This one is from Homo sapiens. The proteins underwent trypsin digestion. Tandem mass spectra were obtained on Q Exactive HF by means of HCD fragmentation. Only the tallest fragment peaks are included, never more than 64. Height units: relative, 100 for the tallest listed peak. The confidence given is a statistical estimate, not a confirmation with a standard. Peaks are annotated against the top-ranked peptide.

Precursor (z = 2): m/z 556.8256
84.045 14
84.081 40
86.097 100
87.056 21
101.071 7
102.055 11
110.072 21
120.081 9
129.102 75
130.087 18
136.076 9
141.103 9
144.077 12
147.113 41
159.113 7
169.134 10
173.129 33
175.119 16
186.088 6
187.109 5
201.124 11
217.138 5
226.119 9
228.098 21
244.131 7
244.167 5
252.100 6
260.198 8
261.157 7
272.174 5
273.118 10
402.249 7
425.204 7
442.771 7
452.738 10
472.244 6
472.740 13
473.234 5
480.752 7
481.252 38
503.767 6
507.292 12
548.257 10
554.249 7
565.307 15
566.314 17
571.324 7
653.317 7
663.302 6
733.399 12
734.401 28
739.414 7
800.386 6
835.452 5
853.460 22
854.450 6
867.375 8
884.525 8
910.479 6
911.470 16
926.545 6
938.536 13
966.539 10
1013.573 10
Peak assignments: y1 147.113; y2 260.198; y8 926.545; y9 1013.573; y9(2+) 507.292; b2 187.109; b3 244.131; b7 739.414; b8 853.460; b9 966.539; y1-18 129.102; y1-17 130.087; b3-18 226.119; b8-18 835.452; a2 159.113; immonium E-18 84.045; immonium K-17 84.081; immonium L/I 86.097; immonium N 87.056; immonium E 102.055
Proposed peptide: VSGIRPENLK (near certain, 99%)
PTMs: none | Monoisotopic mass: 1111.6350 Da | Explained intensity: 47% | Cleavages seen: 6 of 9 | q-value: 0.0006 | Taxon: Homo sapiens | Neutral mass: 1111.637 Da | Specificity: one end was not made by the enzyme | Order not shown by the fragments: I4-E7